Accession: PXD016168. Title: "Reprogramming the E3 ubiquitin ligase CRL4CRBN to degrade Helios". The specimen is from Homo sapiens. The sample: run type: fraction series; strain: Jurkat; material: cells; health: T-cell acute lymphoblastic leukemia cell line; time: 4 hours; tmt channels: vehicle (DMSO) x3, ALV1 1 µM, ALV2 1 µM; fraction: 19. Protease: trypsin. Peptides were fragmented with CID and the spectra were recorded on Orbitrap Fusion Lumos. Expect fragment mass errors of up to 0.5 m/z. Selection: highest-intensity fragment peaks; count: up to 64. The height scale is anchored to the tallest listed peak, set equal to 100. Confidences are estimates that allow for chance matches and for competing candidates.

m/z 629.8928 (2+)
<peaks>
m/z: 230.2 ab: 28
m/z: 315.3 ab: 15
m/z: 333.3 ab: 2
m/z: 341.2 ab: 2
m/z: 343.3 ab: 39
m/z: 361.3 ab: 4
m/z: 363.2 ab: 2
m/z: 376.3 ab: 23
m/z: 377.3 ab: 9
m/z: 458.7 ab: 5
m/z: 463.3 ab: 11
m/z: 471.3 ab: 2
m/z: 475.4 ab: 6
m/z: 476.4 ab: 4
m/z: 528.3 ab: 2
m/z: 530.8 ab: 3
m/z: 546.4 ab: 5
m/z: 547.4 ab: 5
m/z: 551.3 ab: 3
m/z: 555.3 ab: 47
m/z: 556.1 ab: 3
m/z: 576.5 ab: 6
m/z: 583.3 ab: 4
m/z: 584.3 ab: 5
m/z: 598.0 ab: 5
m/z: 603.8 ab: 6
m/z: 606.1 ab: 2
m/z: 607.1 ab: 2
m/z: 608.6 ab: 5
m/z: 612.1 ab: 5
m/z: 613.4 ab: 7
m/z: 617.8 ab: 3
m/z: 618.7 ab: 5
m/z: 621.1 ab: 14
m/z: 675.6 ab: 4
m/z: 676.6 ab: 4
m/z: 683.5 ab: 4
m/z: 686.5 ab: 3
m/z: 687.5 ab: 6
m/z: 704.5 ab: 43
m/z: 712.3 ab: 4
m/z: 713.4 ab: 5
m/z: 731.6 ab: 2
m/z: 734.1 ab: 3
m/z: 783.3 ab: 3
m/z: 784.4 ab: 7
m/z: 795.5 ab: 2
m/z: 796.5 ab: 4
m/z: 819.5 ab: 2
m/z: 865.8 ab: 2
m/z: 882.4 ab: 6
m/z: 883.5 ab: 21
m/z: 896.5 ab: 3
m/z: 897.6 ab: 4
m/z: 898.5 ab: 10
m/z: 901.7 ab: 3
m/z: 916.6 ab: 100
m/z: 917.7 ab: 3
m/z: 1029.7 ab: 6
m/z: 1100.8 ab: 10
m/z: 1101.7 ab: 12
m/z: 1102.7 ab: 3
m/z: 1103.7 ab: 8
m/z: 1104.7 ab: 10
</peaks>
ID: (tmt)-LPDQLSK(tmt) (prob. 0.99)
Chemical formula: C51[13C]8H101N11[15N]2O16; Calculated mass: 1257.7698 Da; Matched intensity: 62%; From protein: Rap guanine nucleotide exchange factor 2 (RAPGEF2, Q9Y4G8); Residues: 668-674; Organism: Homo sapiens; Stretches of unproven order: none
Interpreted peaks: {"a1": 315.3, "b1": 343.3, "y1": 376.3, "y1 iso1": 377.3, "y2": 463.3, "b3": 555.3, "y3": 576.5, "precursor-H2O++": 621.1, "b4": 683.5, "y4-H2O": 686.5, "y4-NH3": 687.5, "y4": 704.5, "b5": 796.5, "y5": 819.5, "b6": 883.5, "y6-H2O": 898.5, "y6": 916.6, "y6 iso1": 917.7}